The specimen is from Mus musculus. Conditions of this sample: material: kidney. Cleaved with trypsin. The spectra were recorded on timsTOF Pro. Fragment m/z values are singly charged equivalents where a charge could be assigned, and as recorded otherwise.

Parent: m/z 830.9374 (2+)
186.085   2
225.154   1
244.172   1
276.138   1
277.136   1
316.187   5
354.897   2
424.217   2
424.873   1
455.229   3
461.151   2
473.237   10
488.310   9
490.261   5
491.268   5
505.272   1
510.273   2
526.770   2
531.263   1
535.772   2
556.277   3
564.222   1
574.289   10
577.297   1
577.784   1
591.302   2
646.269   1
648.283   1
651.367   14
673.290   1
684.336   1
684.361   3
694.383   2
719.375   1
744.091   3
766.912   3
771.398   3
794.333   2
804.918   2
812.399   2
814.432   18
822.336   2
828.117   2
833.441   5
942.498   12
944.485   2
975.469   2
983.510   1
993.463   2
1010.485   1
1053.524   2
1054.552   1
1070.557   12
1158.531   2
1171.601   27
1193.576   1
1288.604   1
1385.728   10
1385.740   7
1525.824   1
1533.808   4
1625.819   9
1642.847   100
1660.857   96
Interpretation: QFK[hydroxyisobutyryl]TQQYYDILK, fairly high
Formula: C78H117N17O23
Theoretical neutral mass: 1659.8508 Da
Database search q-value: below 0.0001
Neutral mass: 1659.860 Da
Explained peaks:
186.085   2 "unassigned"
225.154   1 "unassigned"
244.172   1 "unassigned"
276.138   1 "b2+"
277.136   1 "unassigned"
316.187   5 "unassigned"
354.897   2 "unassigned"
424.217   2 "b6++"
424.873   1 "unassigned"
455.229   3 "unassigned"
461.151   2 "unassigned"
473.237   10 "b3-NH3+"
488.310   9 "y4+"
490.261   5 "b3+"
491.268   5 "unassigned"
505.272   1 "unassigned"
510.273   2 "unassigned"
526.770   2 "y8-H2O++"
531.263   1 "unassigned"
535.772   2 "y8++"
556.277   3 "unassigned"
564.222   1 "unassigned"
574.289   10 "b4-NH3+"
577.297   1 "y9-H2O++"
577.784   1 "y9-NH3++"
591.302   2 "b4+"
646.269   1 "unassigned"
648.283   1 "unassigned"
651.367   14 "y5+"
673.290   1 "unassigned"
684.336   1 "unassigned"
684.361   3 "y10-H2O++"
694.383   2 "unassigned"
719.375   1 "b5+"
744.091   3 "unassigned"
766.912   3 "y11++"
771.398   3 "unassigned"
794.333   2 "unassigned"
804.918   2 "unassigned"
812.399   2 "unassigned"
814.432   18 "y6+"
822.336   2 "unassigned"
828.117   2 "unassigned"
833.441   5 "unassigned"
942.498   12 "y7+"
944.485   2 "unassigned"
975.469   2 "unassigned"
983.510   1 "unassigned"
993.463   2 "b7-NH3+"
1010.485   1 "b7+"
1053.524   2 "y8-NH3+"
1054.552   1 "unassigned"
1070.557   12 "y8+"
1158.531   2 "unassigned"
1171.601   27 "y9+"
1193.576   1 "unassigned"
1288.604   1 "b9+"
1385.728   10 "y10+"
1385.740   7 "unassigned"
1525.824   1 "unassigned"
1533.808   4 "unassigned"
1625.819   9 "unassigned"
1642.847   100 "unassigned"
1660.857   96 "prec+"